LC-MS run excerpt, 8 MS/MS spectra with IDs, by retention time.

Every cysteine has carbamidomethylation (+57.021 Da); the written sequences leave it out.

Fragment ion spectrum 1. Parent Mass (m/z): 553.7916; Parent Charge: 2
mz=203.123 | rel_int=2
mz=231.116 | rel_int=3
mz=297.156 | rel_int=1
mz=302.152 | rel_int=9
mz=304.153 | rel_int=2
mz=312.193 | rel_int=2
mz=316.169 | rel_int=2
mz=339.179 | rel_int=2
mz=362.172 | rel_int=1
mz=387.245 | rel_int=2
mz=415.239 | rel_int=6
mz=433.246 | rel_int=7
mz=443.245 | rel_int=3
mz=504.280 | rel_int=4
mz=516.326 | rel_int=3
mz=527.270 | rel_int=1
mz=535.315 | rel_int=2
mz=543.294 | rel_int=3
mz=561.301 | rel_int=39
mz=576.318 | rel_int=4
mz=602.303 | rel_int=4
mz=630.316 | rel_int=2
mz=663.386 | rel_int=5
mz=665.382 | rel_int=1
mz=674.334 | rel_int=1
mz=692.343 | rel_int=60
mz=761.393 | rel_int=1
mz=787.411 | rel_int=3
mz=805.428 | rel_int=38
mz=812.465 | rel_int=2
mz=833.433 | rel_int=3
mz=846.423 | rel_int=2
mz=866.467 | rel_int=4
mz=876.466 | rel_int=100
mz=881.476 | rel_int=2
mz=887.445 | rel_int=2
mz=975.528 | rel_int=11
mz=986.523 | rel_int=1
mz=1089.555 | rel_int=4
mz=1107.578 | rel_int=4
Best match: MVALMGATGAGK (confidence 0.99)
Peaks accounted for:
mz=203.123 | rel_int=2 | ann=a2
mz=231.116 | rel_int=3 | ann=b2
mz=297.156 | rel_int=1 | ann=n/a
mz=302.152 | rel_int=9 | ann=b3
mz=304.153 | rel_int=2 | ann=n/a
mz=312.193 | rel_int=2 | ann=n/a
mz=316.169 | rel_int=2 | ann=internal ALM
mz=339.179 | rel_int=2 | ann=n/a
mz=362.172 | rel_int=1 | ann=n/a
mz=387.245 | rel_int=2 | ann=a4
mz=415.239 | rel_int=6 | ann=b4
mz=433.246 | rel_int=7 | ann=y5
mz=443.245 | rel_int=3 | ann=n/a
mz=504.280 | rel_int=4 | ann=y6
mz=516.326 | rel_int=3 | ann=n/a
mz=527.270 | rel_int=1 | ann=n/a
mz=535.315 | rel_int=2 | ann=n/a
mz=543.294 | rel_int=3 | ann=y7-H2O
mz=561.301 | rel_int=39 | ann=y7
mz=576.318 | rel_int=4 | ann=n/a
mz=602.303 | rel_int=4 | ann=n/a
mz=630.316 | rel_int=2 | ann=n/a
mz=663.386 | rel_int=5 | ann=n/a
mz=665.382 | rel_int=1 | ann=n/a
mz=674.334 | rel_int=1 | ann=b7
mz=692.343 | rel_int=60 | ann=y8
mz=761.393 | rel_int=1 | ann=n/a
mz=787.411 | rel_int=3 | ann=y9-H2O
mz=805.428 | rel_int=38 | ann=y9
mz=812.465 | rel_int=2 | ann=n/a
mz=833.433 | rel_int=3 | ann=n/a
mz=846.423 | rel_int=2 | ann=n/a
mz=866.467 | rel_int=4 | ann=n/a
mz=876.466 | rel_int=100 | ann=y10
mz=881.476 | rel_int=2 | ann=n/a
mz=887.445 | rel_int=2 | ann=n/a
mz=975.528 | rel_int=11 | ann=y11
mz=986.523 | rel_int=1 | ann=n/a
mz=1089.555 | rel_int=4 | ann=n/a
mz=1107.578 | rel_int=4 | ann=n/a

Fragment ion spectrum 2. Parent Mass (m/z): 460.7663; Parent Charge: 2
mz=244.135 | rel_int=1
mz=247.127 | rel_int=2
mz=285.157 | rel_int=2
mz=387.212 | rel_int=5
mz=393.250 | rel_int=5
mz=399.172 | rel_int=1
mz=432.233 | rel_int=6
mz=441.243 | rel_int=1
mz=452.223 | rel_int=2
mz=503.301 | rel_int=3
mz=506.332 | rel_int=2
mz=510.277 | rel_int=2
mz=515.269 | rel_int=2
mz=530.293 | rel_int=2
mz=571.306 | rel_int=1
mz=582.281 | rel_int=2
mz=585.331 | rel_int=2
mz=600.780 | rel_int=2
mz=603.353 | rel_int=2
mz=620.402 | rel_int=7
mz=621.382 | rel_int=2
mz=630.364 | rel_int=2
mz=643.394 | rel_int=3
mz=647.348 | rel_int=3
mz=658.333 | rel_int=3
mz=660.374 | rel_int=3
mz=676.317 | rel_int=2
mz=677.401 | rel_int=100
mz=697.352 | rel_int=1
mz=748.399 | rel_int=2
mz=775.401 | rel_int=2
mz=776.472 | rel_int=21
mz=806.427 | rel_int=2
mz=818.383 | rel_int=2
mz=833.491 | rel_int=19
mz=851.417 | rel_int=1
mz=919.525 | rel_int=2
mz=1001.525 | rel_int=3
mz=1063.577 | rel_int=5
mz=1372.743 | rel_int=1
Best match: SGVGNIFVK (confidence 0.99)
Peaks accounted for:
mz=244.135 | rel_int=1 | ann=n/a
mz=247.127 | rel_int=2 | ann=n/a
mz=285.157 | rel_int=2 | ann=internal GNI
mz=387.212 | rel_int=5 | ann=n/a
mz=393.250 | rel_int=5 | ann=y3
mz=399.172 | rel_int=1 | ann=n/a
mz=432.233 | rel_int=6 | ann=n/a
mz=441.243 | rel_int=1 | ann=n/a
mz=452.223 | rel_int=2 | ann=n/a
mz=503.301 | rel_int=3 | ann=n/a
mz=506.332 | rel_int=2 | ann=y4
mz=510.277 | rel_int=2 | ann=b6-H2O
mz=515.269 | rel_int=2 | ann=n/a
mz=530.293 | rel_int=2 | ann=n/a
mz=571.306 | rel_int=1 | ann=n/a
mz=582.281 | rel_int=2 | ann=n/a
mz=585.331 | rel_int=2 | ann=n/a
mz=600.780 | rel_int=2 | ann=n/a
mz=603.353 | rel_int=2 | ann=y5-NH3
mz=620.402 | rel_int=7 | ann=n/a
mz=621.382 | rel_int=2 | ann=n/a
mz=630.364 | rel_int=2 | ann=n/a
mz=643.394 | rel_int=3 | ann=n/a
mz=647.348 | rel_int=3 | ann=n/a
mz=658.333 | rel_int=3 | ann=n/a
mz=660.374 | rel_int=3 | ann=y6-NH3
mz=676.317 | rel_int=2 | ann=n/a
mz=677.401 | rel_int=100 | ann=y6
mz=697.352 | rel_int=1 | ann=n/a
mz=748.399 | rel_int=2 | ann=n/a
mz=775.401 | rel_int=2 | ann=n/a
mz=776.472 | rel_int=21 | ann=y7
mz=806.427 | rel_int=2 | ann=n/a
mz=818.383 | rel_int=2 | ann=n/a
mz=833.491 | rel_int=19 | ann=y8
mz=851.417 | rel_int=1 | ann=n/a
mz=919.525 | rel_int=2 | ann=n/a
mz=1001.525 | rel_int=3 | ann=n/a
mz=1063.577 | rel_int=5 | ann=n/a
mz=1372.743 | rel_int=1 | ann=n/a

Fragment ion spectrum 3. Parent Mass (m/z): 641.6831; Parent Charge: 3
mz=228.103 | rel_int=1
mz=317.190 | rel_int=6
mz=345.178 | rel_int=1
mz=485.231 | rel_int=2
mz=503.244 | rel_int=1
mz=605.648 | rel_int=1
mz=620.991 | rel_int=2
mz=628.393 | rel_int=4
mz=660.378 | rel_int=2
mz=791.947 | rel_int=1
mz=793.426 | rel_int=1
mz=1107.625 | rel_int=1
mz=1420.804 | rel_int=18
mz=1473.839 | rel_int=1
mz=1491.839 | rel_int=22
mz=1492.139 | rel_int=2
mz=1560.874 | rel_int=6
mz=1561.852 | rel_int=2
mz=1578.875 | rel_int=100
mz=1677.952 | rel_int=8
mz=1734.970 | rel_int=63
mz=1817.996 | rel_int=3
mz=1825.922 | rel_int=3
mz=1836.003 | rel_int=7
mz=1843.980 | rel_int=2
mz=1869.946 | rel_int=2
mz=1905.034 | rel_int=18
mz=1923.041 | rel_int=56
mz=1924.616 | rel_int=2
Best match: STGVSATNLHVLDRPLSR (confidence 0.90)
Peaks accounted for:
mz=228.103 | rel_int=1 | ann=n/a
mz=317.190 | rel_int=6 | ann=n/a
mz=345.178 | rel_int=1 | ann=b4
mz=485.231 | rel_int=2 | ann=b6-H2O
mz=503.244 | rel_int=1 | ann=b6
mz=605.648 | rel_int=1 | ann=n/a
mz=620.991 | rel_int=2 | ann=n/a
mz=628.393 | rel_int=4 | ann=y5
mz=660.378 | rel_int=2 | ann=y11++
mz=791.947 | rel_int=1 | ann=n/a
mz=793.426 | rel_int=1 | ann=n/a
mz=1107.625 | rel_int=1 | ann=n/a
mz=1420.804 | rel_int=18 | ann=y12
mz=1473.839 | rel_int=1 | ann=y13-H2O
mz=1491.839 | rel_int=22 | ann=y13
mz=1492.139 | rel_int=2 | ann=n/a
mz=1560.874 | rel_int=6 | ann=y14-H2O
mz=1561.852 | rel_int=2 | ann=y14-NH3
mz=1578.875 | rel_int=100 | ann=y14
mz=1677.952 | rel_int=8 | ann=y15
mz=1734.970 | rel_int=63 | ann=y16
mz=1817.996 | rel_int=3 | ann=y17-H2O
mz=1825.922 | rel_int=3 | ann=n/a
mz=1836.003 | rel_int=7 | ann=y17
mz=1843.980 | rel_int=2 | ann=n/a
mz=1869.946 | rel_int=2 | ann=n/a
mz=1905.034 | rel_int=18 | ann=n/a
mz=1923.041 | rel_int=56 | ann=precursor
mz=1924.616 | rel_int=2 | ann=n/a

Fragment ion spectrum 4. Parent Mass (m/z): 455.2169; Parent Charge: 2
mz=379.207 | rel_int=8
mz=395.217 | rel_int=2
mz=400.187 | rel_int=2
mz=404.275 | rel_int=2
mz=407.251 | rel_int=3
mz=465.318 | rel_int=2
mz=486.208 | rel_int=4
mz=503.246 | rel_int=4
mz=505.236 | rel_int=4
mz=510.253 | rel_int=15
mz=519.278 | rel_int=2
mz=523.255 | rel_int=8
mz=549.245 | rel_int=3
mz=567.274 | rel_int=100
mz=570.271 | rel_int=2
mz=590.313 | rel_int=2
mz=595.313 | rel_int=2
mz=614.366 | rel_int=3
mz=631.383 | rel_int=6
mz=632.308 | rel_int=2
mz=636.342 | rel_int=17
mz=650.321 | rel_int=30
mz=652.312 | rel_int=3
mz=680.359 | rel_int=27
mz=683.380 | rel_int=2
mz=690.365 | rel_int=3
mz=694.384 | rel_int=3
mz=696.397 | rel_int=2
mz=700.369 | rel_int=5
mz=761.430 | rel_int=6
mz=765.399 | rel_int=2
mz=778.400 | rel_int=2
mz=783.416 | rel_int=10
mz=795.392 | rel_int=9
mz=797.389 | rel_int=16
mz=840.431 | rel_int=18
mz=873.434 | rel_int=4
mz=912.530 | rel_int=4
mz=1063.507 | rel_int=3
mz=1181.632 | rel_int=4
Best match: GGDLGMFGR (confidence 0.99)
Peaks accounted for:
mz=379.207 | rel_int=8 | ann=y3
mz=395.217 | rel_int=2 | ann=n/a
mz=400.187 | rel_int=2 | ann=b5
mz=404.275 | rel_int=2 | ann=n/a
mz=407.251 | rel_int=3 | ann=n/a
mz=465.318 | rel_int=2 | ann=n/a
mz=486.208 | rel_int=4 | ann=n/a
mz=503.246 | rel_int=4 | ann=n/a
mz=505.236 | rel_int=4 | ann=n/a
mz=510.253 | rel_int=15 | ann=y4
mz=519.278 | rel_int=2 | ann=n/a
mz=523.255 | rel_int=8 | ann=n/a
mz=549.245 | rel_int=3 | ann=n/a
mz=567.274 | rel_int=100 | ann=y5
mz=570.271 | rel_int=2 | ann=n/a
mz=590.313 | rel_int=2 | ann=n/a
mz=595.313 | rel_int=2 | ann=n/a
mz=614.366 | rel_int=3 | ann=n/a
mz=631.383 | rel_int=6 | ann=n/a
mz=632.308 | rel_int=2 | ann=n/a
mz=636.342 | rel_int=17 | ann=n/a
mz=650.321 | rel_int=30 | ann=n/a
mz=652.312 | rel_int=3 | ann=n/a
mz=680.359 | rel_int=27 | ann=y6
mz=683.380 | rel_int=2 | ann=n/a
mz=690.365 | rel_int=3 | ann=n/a
mz=694.384 | rel_int=3 | ann=n/a
mz=696.397 | rel_int=2 | ann=n/a
mz=700.369 | rel_int=5 | ann=n/a
mz=761.430 | rel_int=6 | ann=n/a
mz=765.399 | rel_int=2 | ann=n/a
mz=778.400 | rel_int=2 | ann=n/a
mz=783.416 | rel_int=10 | ann=n/a
mz=795.392 | rel_int=9 | ann=y7
mz=797.389 | rel_int=16 | ann=n/a
mz=840.431 | rel_int=18 | ann=n/a
mz=873.434 | rel_int=4 | ann=n/a
mz=912.530 | rel_int=4 | ann=n/a
mz=1063.507 | rel_int=3 | ann=n/a
mz=1181.632 | rel_int=4 | ann=n/a

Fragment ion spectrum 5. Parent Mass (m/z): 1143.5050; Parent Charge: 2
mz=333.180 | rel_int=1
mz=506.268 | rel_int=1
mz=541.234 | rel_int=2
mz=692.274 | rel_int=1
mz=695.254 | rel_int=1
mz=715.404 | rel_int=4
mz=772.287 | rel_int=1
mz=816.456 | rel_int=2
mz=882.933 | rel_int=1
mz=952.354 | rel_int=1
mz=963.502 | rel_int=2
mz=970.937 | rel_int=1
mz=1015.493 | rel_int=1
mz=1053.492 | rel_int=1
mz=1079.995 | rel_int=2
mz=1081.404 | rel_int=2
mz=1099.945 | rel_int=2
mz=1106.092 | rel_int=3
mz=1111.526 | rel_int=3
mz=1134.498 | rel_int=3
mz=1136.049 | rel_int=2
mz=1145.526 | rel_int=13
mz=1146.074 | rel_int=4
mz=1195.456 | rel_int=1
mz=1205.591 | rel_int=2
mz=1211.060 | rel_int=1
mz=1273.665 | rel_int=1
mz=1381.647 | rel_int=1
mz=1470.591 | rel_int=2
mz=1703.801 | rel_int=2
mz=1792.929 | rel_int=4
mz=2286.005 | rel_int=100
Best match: EQEATDDYEEIM(+15.99)TPLTAGEK (confidence 0.90)
Peaks accounted for:
mz=333.180 | rel_int=1 | ann=y3
mz=506.268 | rel_int=1 | ann=n/a
mz=541.234 | rel_int=2 | ann=b5-H2O
mz=692.274 | rel_int=1 | ann=n/a
mz=695.254 | rel_int=1 | ann=n/a
mz=715.404 | rel_int=4 | ann=y7
mz=772.287 | rel_int=1 | ann=n/a
mz=816.456 | rel_int=2 | ann=y8
mz=882.933 | rel_int=1 | ann=n/a
mz=952.354 | rel_int=1 | ann=b8
mz=963.502 | rel_int=2 | ann=y9
mz=970.937 | rel_int=1 | ann=n/a
mz=1015.493 | rel_int=1 | ann=n/a
mz=1053.492 | rel_int=1 | ann=n/a
mz=1079.995 | rel_int=2 | ann=n/a
mz=1081.404 | rel_int=2 | ann=b9
mz=1099.945 | rel_int=2 | ann=n/a
mz=1106.092 | rel_int=3 | ann=n/a
mz=1111.526 | rel_int=3 | ann=n/a
mz=1134.498 | rel_int=3 | ann=precursor-H2O++
mz=1136.049 | rel_int=2 | ann=n/a
mz=1145.526 | rel_int=13 | ann=n/a
mz=1146.074 | rel_int=4 | ann=n/a
mz=1195.456 | rel_int=1 | ann=n/a
mz=1205.591 | rel_int=2 | ann=n/a
mz=1211.060 | rel_int=1 | ann=n/a
mz=1273.665 | rel_int=1 | ann=n/a
mz=1381.647 | rel_int=1 | ann=n/a
mz=1470.591 | rel_int=2 | ann=b12
mz=1703.801 | rel_int=2 | ann=n/a
mz=1792.929 | rel_int=4 | ann=n/a
mz=2286.005 | rel_int=100 | ann=precursor

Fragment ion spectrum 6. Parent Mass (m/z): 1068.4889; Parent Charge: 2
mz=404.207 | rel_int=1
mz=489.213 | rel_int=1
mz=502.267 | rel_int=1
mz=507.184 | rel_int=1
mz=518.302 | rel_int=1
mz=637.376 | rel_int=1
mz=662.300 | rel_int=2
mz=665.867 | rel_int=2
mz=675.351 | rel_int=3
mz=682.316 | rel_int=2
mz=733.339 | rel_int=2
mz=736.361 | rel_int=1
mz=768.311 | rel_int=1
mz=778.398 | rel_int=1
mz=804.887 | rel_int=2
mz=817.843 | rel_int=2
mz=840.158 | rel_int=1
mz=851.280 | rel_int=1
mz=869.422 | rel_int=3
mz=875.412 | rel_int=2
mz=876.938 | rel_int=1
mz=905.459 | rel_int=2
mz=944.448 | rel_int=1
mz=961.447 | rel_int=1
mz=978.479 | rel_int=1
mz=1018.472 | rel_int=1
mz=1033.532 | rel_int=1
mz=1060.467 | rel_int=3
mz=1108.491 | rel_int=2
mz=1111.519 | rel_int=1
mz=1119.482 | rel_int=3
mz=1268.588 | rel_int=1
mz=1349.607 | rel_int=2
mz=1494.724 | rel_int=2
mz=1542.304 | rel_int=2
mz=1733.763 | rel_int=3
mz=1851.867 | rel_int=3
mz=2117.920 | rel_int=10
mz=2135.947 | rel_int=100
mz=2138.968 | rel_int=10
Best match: MSAIVCAGDLSYADSEQYR (confidence 0.90)
Peaks accounted for:
mz=404.207 | rel_int=1 | ann=n/a
mz=489.213 | rel_int=1 | ann=n/a
mz=502.267 | rel_int=1 | ann=b5
mz=507.184 | rel_int=1 | ann=n/a
mz=518.302 | rel_int=1 | ann=n/a
mz=637.376 | rel_int=1 | ann=n/a
mz=662.300 | rel_int=2 | ann=b6
mz=665.867 | rel_int=2 | ann=n/a
mz=675.351 | rel_int=3 | ann=n/a
mz=682.316 | rel_int=2 | ann=y5
mz=733.339 | rel_int=2 | ann=b7
mz=736.361 | rel_int=1 | ann=n/a
mz=768.311 | rel_int=1 | ann=n/a
mz=778.398 | rel_int=1 | ann=n/a
mz=804.887 | rel_int=2 | ann=n/a
mz=817.843 | rel_int=2 | ann=y14++
mz=840.158 | rel_int=1 | ann=n/a
mz=851.280 | rel_int=1 | ann=n/a
mz=869.422 | rel_int=3 | ann=n/a
mz=875.412 | rel_int=2 | ann=n/a
mz=876.938 | rel_int=1 | ann=n/a
mz=905.459 | rel_int=2 | ann=n/a
mz=944.448 | rel_int=1 | ann=n/a
mz=961.447 | rel_int=1 | ann=n/a
mz=978.479 | rel_int=1 | ann=n/a
mz=1018.472 | rel_int=1 | ann=b10
mz=1033.532 | rel_int=1 | ann=n/a
mz=1060.467 | rel_int=3 | ann=n/a
mz=1108.491 | rel_int=2 | ann=n/a
mz=1111.519 | rel_int=1 | ann=n/a
mz=1119.482 | rel_int=3 | ann=n/a
mz=1268.588 | rel_int=1 | ann=n/a
mz=1349.607 | rel_int=2 | ann=n/a
mz=1494.724 | rel_int=2 | ann=n/a
mz=1542.304 | rel_int=2 | ann=n/a
mz=1733.763 | rel_int=3 | ann=y15
mz=1851.867 | rel_int=3 | ann=n/a
mz=2117.920 | rel_int=10 | ann=n/a
mz=2135.947 | rel_int=100 | ann=precursor
mz=2138.968 | rel_int=10 | ann=n/a

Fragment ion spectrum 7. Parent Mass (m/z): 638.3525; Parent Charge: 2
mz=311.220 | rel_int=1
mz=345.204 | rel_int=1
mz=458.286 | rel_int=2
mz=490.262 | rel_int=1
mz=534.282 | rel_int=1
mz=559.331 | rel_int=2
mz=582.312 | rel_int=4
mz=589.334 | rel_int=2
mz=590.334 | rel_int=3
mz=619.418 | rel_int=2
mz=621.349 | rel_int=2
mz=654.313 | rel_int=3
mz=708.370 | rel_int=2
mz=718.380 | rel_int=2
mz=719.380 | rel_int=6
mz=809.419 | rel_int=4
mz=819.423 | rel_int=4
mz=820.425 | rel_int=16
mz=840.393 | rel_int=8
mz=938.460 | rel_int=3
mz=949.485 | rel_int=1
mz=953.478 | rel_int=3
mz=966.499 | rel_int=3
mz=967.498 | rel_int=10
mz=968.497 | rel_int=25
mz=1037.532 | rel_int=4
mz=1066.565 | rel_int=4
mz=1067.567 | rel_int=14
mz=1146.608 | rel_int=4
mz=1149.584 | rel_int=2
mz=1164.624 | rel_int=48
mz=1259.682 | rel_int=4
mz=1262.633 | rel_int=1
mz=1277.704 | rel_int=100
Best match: LPVFTEVEVSR (confidence 0.90)
Peaks accounted for:
mz=311.220 | rel_int=1 | ann=n/a
mz=345.204 | rel_int=1 | ann=n/a
mz=458.286 | rel_int=2 | ann=n/a
mz=490.262 | rel_int=1 | ann=y4
mz=534.282 | rel_int=1 | ann=n/a
mz=559.331 | rel_int=2 | ann=n/a
mz=582.312 | rel_int=4 | ann=n/a
mz=589.334 | rel_int=2 | ann=y5
mz=590.334 | rel_int=3 | ann=n/a
mz=619.418 | rel_int=2 | ann=n/a
mz=621.349 | rel_int=2 | ann=n/a
mz=654.313 | rel_int=3 | ann=n/a
mz=708.370 | rel_int=2 | ann=n/a
mz=718.380 | rel_int=2 | ann=y6
mz=719.380 | rel_int=6 | ann=n/a
mz=809.419 | rel_int=4 | ann=n/a
mz=819.423 | rel_int=4 | ann=y7
mz=820.425 | rel_int=16 | ann=n/a
mz=840.393 | rel_int=8 | ann=n/a
mz=938.460 | rel_int=3 | ann=n/a
mz=949.485 | rel_int=1 | ann=y8-NH3
mz=953.478 | rel_int=3 | ann=n/a
mz=966.499 | rel_int=3 | ann=y8
mz=967.498 | rel_int=10 | ann=n/a
mz=968.497 | rel_int=25 | ann=n/a
mz=1037.532 | rel_int=4 | ann=n/a
mz=1066.565 | rel_int=4 | ann=n/a
mz=1067.567 | rel_int=14 | ann=n/a
mz=1146.608 | rel_int=4 | ann=n/a
mz=1149.584 | rel_int=2 | ann=n/a
mz=1164.624 | rel_int=48 | ann=n/a
mz=1259.682 | rel_int=4 | ann=n/a
mz=1262.633 | rel_int=1 | ann=n/a
mz=1277.704 | rel_int=100 | ann=n/a

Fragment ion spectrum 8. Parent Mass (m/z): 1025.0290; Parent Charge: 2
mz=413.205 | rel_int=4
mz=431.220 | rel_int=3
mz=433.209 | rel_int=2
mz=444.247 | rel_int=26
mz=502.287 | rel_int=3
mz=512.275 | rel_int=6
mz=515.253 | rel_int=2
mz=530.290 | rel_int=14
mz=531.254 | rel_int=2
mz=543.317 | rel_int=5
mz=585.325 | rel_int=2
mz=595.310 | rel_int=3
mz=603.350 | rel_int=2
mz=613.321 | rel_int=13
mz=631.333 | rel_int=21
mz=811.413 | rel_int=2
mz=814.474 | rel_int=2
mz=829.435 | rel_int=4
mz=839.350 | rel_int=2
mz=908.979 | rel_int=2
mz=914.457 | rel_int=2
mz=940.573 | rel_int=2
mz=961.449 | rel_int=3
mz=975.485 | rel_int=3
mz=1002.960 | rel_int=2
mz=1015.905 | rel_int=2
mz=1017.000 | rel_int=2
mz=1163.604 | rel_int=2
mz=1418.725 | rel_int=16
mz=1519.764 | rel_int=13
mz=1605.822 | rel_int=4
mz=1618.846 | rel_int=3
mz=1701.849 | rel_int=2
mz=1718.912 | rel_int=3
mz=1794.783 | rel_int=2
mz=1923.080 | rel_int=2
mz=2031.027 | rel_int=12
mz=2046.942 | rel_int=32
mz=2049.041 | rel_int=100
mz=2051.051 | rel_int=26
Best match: TETVVTPTGDSFTGLVPAEK (confidence 0.90)
Peaks accounted for:
mz=413.205 | rel_int=4 | ann=b4-H2O
mz=431.220 | rel_int=3 | ann=b4
mz=433.209 | rel_int=2 | ann=n/a
mz=444.247 | rel_int=26 | ann=y4
mz=502.287 | rel_int=3 | ann=a5
mz=512.275 | rel_int=6 | ann=b5-H2O
mz=515.253 | rel_int=2 | ann=n/a
mz=530.290 | rel_int=14 | ann=b5
mz=531.254 | rel_int=2 | ann=n/a
mz=543.317 | rel_int=5 | ann=y5
mz=585.325 | rel_int=2 | ann=n/a
mz=595.310 | rel_int=3 | ann=n/a
mz=603.350 | rel_int=2 | ann=n/a
mz=613.321 | rel_int=13 | ann=b6-H2O
mz=631.333 | rel_int=21 | ann=b6
mz=811.413 | rel_int=2 | ann=n/a
mz=814.474 | rel_int=2 | ann=y8
mz=829.435 | rel_int=4 | ann=b8
mz=839.350 | rel_int=2 | ann=n/a
mz=908.979 | rel_int=2 | ann=n/a
mz=914.457 | rel_int=2 | ann=n/a
mz=940.573 | rel_int=2 | ann=n/a
mz=961.449 | rel_int=3 | ann=n/a
mz=975.485 | rel_int=3 | ann=n/a
mz=1002.960 | rel_int=2 | ann=n/a
mz=1015.905 | rel_int=2 | ann=n/a
mz=1017.000 | rel_int=2 | ann=n/a
mz=1163.604 | rel_int=2 | ann=y11
mz=1418.725 | rel_int=16 | ann=y14
mz=1519.764 | rel_int=13 | ann=y15
mz=1605.822 | rel_int=4 | ann=b16
mz=1618.846 | rel_int=3 | ann=y16
mz=1701.849 | rel_int=2 | ann=n/a
mz=1718.912 | rel_int=3 | ann=n/a
mz=1794.783 | rel_int=2 | ann=n/a
mz=1923.080 | rel_int=2 | ann=n/a
mz=2031.027 | rel_int=12 | ann=n/a
mz=2046.942 | rel_int=32 | ann=n/a
mz=2049.041 | rel_int=100 | ann=precursor
mz=2051.051 | rel_int=26 | ann=n/a

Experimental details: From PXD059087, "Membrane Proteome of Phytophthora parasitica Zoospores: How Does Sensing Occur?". Sample: Phytophthora nicotianae. The study asks which membrane proteins of Phytophthora parasitica zoospores could mediate environmental sensing, and whether they are polarized between flagella and cell body. Flagella and cell bodies were separated by vortexing, enriched for membrane proteins, gel-fractionated into bands and analysed by label-free LC-MS/MS in four biological replicates per fraction. Digestion of the proteins employed trypsin. Instrument = timsTOF Pro.